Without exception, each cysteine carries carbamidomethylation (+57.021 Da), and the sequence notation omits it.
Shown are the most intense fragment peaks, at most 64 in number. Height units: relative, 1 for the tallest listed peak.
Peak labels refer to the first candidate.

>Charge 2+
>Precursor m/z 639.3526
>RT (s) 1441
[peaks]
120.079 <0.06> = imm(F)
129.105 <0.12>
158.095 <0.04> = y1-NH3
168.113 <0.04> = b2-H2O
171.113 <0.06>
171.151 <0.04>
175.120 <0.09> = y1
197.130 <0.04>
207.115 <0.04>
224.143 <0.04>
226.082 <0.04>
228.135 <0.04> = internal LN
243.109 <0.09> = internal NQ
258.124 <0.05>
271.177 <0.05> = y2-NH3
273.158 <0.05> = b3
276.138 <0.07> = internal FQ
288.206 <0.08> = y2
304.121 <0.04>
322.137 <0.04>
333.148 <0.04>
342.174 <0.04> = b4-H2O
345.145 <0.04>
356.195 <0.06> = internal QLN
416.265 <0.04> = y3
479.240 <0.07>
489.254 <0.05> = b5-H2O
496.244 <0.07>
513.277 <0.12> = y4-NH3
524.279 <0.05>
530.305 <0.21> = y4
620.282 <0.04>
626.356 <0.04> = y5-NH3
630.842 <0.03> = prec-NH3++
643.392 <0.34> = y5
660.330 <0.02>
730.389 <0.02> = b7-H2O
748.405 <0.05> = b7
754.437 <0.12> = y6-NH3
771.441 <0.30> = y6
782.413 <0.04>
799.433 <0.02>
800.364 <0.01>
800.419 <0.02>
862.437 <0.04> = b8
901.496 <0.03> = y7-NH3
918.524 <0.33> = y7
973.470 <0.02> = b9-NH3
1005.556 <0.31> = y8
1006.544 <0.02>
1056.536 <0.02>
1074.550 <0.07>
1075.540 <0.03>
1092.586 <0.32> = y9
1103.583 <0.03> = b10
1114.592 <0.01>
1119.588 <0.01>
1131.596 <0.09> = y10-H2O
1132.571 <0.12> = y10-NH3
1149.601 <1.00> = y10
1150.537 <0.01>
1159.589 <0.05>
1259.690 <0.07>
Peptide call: KGSSFQLNQLR (confident)
Modified residues: none
Bond coverage: 10 of 10
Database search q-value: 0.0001
Taxon: Oryctolagus cuniculus
Precursor neutral mass: 1276.691 Da
Residues the ladder does not order: none

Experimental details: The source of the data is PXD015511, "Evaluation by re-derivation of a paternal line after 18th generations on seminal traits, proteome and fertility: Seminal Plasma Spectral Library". The sample derives from Oryctolagus cuniculus. Sample conditions: strain: paternal line R; material: seminal plasma; extract: 1D SDS-PAGE gel slices, in-gel trypsin digest. Proteins were digested with trypsin. The instrument in this experiment was TripleTOF 5600.